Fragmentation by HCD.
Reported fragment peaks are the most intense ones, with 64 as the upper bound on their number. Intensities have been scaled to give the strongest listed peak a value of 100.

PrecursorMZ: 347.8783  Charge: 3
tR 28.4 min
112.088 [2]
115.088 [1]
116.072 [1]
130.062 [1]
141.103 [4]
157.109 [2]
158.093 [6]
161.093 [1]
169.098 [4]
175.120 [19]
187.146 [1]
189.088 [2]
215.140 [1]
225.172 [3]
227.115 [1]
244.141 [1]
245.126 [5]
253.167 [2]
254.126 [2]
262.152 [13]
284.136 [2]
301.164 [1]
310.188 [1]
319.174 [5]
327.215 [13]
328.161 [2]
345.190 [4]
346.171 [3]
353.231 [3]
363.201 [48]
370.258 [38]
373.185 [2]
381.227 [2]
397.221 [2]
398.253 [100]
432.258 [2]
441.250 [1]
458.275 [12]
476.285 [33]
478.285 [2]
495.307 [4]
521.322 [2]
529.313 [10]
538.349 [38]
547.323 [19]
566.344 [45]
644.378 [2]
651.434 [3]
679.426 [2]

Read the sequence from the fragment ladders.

Converting the precursor at m/z 347.8783 (3+) to neutral mass gives 1040.613 Da.

From the C-terminus, the y series, with water plus one proton (19.018) as its origin:
y1 175.120: +156.102 = R
y2 262.152: +87.032 = S
y3 363.201: +101.049 = T
y4 476.285: +113.084 = L/I
y5 547.323: +71.038 = A
y6 644.378: +97.055 = P
Taking the last y ion from MH+ leaves 397.24 = residues left unassigned

b-ion ladder, read starting at the N-terminus, from a single proton (1.007):
b? 327.215: +326.208 = residues left unassigned
b? 398.253: +71.038 = A
b? 495.307: +97.054 = P
b? 566.344: +71.037 = A
b? 679.426: +113.082 = L/I
MH+ less water exceeds the last b ion by 344.18, corresponding to residues left unassigned

So far the sequence reads <gap 326.208>APALTSR, with masses in place of the unread parts. L stands for leucine or isoleucine, which have the same mass.

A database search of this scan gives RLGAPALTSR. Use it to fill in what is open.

326.208 Da is RLG, whose residues add up to 326.207.
Whole peptide: calculated 1040.609 Da, measured 1040.613.

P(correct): 99%
Identified fragments: 398.253 b4 | 363.201 y3 | 566.344 b6 | 370.258 a4 | 538.349 a6 | 476.285 y4 | 175.120 y1 | 547.323 y5 | 327.215 b3 | 262.152 y2 | 458.275 y4-H2O | 529.313 y5-H2O | 158.093 y1-NH3 | 245.126 y2-NH3 | 345.190 y3-H2O | 141.103 AP-CO internal | 495.307 b5 | 169.098 AP internal | 346.171 y3-NH3 | 651.434 a7 | 157.109 y1-H2O | 381.227 b4-NH3 | 112.088 immonium R-NH3 | 478.285 b5-NH3 | 679.426 b7 | 253.167 b2-NH3 | 189.088 TS internal | 644.378 y6 | 310.188 b3-NH3 | 161.093 TS-CO internal | 187.146 LT-CO internal | 244.141 y2-H2O | 215.140 LT internal